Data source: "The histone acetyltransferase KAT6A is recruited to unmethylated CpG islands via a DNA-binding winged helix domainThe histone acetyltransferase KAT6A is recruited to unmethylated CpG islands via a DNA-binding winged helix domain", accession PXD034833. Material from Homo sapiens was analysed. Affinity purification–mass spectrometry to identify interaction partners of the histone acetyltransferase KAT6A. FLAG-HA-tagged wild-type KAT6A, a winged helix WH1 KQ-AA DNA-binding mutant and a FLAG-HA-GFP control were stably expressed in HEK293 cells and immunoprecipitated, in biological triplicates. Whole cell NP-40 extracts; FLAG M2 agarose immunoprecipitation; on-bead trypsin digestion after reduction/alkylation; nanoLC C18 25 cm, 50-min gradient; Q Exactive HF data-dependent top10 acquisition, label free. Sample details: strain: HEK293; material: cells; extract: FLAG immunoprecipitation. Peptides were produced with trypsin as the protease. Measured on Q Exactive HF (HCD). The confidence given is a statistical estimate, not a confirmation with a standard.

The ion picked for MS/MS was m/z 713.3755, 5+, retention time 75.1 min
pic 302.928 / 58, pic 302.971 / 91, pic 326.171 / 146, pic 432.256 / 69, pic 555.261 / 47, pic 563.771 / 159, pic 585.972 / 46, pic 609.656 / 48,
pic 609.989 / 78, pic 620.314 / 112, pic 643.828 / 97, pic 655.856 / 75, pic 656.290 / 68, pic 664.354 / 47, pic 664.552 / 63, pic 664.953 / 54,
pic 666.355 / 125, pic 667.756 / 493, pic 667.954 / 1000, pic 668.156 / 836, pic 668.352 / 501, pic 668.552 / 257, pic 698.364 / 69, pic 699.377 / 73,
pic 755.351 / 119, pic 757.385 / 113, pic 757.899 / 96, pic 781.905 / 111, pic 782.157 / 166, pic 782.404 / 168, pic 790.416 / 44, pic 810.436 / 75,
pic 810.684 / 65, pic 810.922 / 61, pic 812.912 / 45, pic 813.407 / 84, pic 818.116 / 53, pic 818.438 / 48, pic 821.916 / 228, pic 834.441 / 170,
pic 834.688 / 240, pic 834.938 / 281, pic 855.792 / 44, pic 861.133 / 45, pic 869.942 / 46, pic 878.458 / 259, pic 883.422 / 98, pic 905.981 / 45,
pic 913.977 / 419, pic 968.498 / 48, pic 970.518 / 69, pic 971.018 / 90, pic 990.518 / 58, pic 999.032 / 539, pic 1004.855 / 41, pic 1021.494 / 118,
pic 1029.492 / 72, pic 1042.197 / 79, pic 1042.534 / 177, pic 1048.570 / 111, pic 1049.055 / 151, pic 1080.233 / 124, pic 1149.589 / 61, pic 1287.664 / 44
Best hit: DLPLDSENVQKDLVGLAIENLHKSEEMLKER 0.99
Modified residues: none
Formula: C153H256N42O53S
Mass error: +1.8 ppm
Protein's organism: Homo sapiens
Neutral mass: 3561.841 Da
Order not fixed by the main ion series: D1-L2, D5-Q10, D12-L13, N20-L21, S24-L28, K29-R31
Peak annotations:
- 326.171: b3
- 432.256: y3
- 585.972: y14³⁺
- 609.656: y15³⁺
- 609.989: y15³⁺+i
- 620.314: b11²⁺
- 643.828: y10²⁺
- 656.290: internal PLDSEN
- 666.355: y17³⁺
- 667.756: y29⁵⁺
- 667.954: y29⁵⁺+i
- 668.156: y29⁵⁺+2i
- 668.352: y29⁵⁺+3i
- 699.377: y18³⁺
- 757.385: y12²⁺
- 812.912: y13-H2O²⁺
- 813.407: y13-NH3²⁺
- 818.116: y21³⁺
- 821.916: y13²⁺
- 869.942: y14-NH3²⁺
- 878.458: y14²⁺
- 913.977: y15²⁺
- 970.518: y16²⁺
- 971.018: y16²⁺+i
- 990.518: y17-NH3²⁺
- 999.032: y17²⁺
- 1021.494: y8
- 1042.197: y27³⁺
- 1042.534: y27³⁺+i
- 1048.570: y18²⁺
- 1149.589: y9